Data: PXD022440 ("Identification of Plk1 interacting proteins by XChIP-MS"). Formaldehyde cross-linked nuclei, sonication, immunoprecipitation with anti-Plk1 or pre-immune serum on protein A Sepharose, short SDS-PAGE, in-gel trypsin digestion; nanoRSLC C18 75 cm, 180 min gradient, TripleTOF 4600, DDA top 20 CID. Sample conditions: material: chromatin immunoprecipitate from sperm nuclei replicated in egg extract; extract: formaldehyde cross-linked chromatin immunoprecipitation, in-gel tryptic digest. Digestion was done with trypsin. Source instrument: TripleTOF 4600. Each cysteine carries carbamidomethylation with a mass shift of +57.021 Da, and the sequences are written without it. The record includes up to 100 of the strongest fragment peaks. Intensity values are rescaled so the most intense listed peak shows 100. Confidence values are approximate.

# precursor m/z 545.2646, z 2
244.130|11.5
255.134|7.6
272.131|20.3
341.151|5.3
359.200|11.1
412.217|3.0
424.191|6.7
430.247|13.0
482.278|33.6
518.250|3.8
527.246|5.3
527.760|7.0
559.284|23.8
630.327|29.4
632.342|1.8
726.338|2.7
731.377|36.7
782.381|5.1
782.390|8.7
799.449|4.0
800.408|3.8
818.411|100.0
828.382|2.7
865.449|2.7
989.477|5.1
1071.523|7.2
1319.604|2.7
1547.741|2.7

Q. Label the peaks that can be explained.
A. {"a3": 244.130, "b3": 272.131, "b4-H2O": 341.151, "y4": 430.247, "y5": 559.284, "y6": 630.327, "y7": 731.377, "y8-H2O": 800.408, "y8": 818.411}

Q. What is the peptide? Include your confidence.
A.
1. DGVSTAEASPR (prob. 99%)